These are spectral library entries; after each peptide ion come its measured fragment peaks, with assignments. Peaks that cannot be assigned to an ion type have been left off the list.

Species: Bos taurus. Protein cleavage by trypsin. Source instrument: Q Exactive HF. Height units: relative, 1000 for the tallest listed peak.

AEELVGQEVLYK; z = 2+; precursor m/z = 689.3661
101.0713,485 Imm-Q
102.0552,165 Imm-E
129.1028,149 y1-H2O
147.1128,208 y1
173.0923,456 a2
201.0870,1000 b2
285.1565,150 internal VGQ
310.1765,223 y2
315.1273,128 internal GQE
330.1296,694 b3
414.1979,324 internal VGQE
423.2626,140 y3
443.2144,304 b4
836.4519,933 y7
935.5170,534 y8
Confidence in the match: confident

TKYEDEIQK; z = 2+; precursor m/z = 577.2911
84.0448,104 Imm-E-H2O
84.0812,133 Imm-K-NH3
86.0969,63 Imm-L/I
101.0713,47 Imm-Q
102.0551,22 Imm-E
129.1023,1000 y1-H2O
130.0857,49 y1-NH3
136.0756,56 Imm-Y
147.1126,119 y1
212.1388,91 b2-H2O
213.1229,32 b2-NH3
230.1493,256 b2
257.1606,46 y2-H2O
258.1445,101 y2-NH3
275.1707,64 y2
388.2533,45 y3
393.2127,65 b3
408.1393,27 internal YED
517.2977,61 y4
526.7679,62 y8^2
537.1846,24 internal YEDE
632.3264,31 y5
761.3655,107 y6
907.4113,37 y7-NH3
924.4299,473 y7
Confidence in the match: confident

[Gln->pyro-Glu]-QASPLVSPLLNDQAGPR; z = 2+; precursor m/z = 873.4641
175.1185,132 y1
183.1488,213 internal PL-CO
187.1075,53 internal VS
211.1442,146 internal PL
228.1339,211 internal LN
298.1750,63 internal SPL
310.2115,62 internal PLV
329.1895,56 y3
339.1667,134 a4
349.1476,134 b4-H2O
367.1605,597 b4
397.2433,111 internal SPLV
452.2496,518 a5
480.2446,548 b5
528.2849,143 y5
540.7878,59 y10^2
541.2925,62 y10^2 13C
579.3132,135 b6
643.3212,59 y6
666.3404,63 b7
757.3567,145 y7
870.4365,99 y8
1080.5757,647 y10
1150.5701,53 y11-NH3
1167.6097,1000 y11
1266.6869,187 y12
Confidence in the match: confident

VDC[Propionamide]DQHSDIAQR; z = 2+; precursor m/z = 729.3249
175.1189,611 y1
374.2164,407 y3
468.7366,389 y8-H2O^2
469.2304,267 y8-NH3^2
487.2980,564 y4
535.2619,303 y9^2
622.2770,1000 y10^2
679.7922,463 y11^2
689.3549,771 y6
720.3214,272 p-H2O^2
720.8159,418 p-NH3^2
826.4132,745 y7
954.4747,300 y8
971.3429,416 b8
Confidence in the match: confident

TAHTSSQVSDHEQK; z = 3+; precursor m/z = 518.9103
110.0714,1000 Imm-H
129.1025,661 y1-H2O
130.0864,298 y1-NH3
145.0976,493 a2
147.1132,391 y1
173.0921,246 b2
257.1617,195 y2-H2O
258.1443,218 y2-NH3
271.1425,160 y4^2
275.1693,178 y2
310.1501,247 b3
372.1704,138 y6^2
386.2060,299 y3-H2O
411.2008,146 b4
461.5488,385 y12^3
461.8840,599 y12^3 13C
469.1708,203 internal SDHE
541.2634,335 y4
567.2493,133 b6-H2O
656.2985,247 y5
691.8201,212 y12^2
695.3083,226 b7-H2O
713.3186,242 b7
725.3233,136 y6-H2O
726.3105,185 y6-NH3
743.3329,900 y6
842.3890,252 y7
Confidence in the match: confident

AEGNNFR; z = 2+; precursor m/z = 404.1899
84.0448,302 Imm-E-H2O
87.0553,137 Imm-N
102.0551,528 Imm-E
112.0867,98 Imm-R-NH3
120.0809,280 Imm-F
158.0916,129 y1-NH3
173.0920,1000 a2
175.1186,634 y1
201.0869,419 b2
240.0983,100 b3-H2O
258.1098,88 b3
322.1870,106 y2
607.2907,982 y5
736.3350,97 y6
Confidence in the match: confident